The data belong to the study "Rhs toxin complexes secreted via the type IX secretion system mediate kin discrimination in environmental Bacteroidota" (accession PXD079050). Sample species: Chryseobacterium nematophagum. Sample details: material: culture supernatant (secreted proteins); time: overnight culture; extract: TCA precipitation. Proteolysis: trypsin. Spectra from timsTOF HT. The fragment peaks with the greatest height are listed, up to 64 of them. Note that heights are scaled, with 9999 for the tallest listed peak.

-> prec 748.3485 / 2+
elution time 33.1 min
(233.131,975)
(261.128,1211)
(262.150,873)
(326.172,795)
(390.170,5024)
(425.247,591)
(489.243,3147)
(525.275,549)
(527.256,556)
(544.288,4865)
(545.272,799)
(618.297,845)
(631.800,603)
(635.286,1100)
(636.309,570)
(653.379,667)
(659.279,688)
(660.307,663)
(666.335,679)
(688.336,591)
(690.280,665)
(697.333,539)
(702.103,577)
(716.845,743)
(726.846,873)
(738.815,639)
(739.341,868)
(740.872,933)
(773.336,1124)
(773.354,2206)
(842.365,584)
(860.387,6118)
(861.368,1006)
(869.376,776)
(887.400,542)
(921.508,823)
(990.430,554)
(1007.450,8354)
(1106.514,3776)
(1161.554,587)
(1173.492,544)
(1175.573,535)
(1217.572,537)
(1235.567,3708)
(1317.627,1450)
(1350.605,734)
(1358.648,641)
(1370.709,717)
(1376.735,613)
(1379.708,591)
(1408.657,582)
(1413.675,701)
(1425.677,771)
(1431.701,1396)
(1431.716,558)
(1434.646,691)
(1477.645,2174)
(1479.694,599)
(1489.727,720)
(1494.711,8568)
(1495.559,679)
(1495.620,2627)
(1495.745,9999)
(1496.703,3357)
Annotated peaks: y2 at 262.150 | y5 at 544.288 | y7 at 773.354 | y8 at 860.387 | y9 at 1007.450 | y10 at 1106.514 | y11 at 1235.567 | y11^2+ at 618.297 | b2 at 261.128 | b3 at 390.170 | b4 at 489.243 | b5 at 636.309 | y5-17 at 527.256 | y8-18 at 842.365 | y9-17 at 990.430 | y11-18 at 1217.572 | b3-64 at 326.172 | a2 at 233.131 | precursor-18^2+ at 739.341
Proposed sequence: M(ox)IEVFSNDPANSR - 0.99
Elemental formula: C62H98N18O23S
Calculated monoisotopic mass: 1494.6773 Da
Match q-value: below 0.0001
Neutral mass: 1494.682 Da
Stretches of unproven order: M1-I2, N7-D8, P9-N11, S12-R13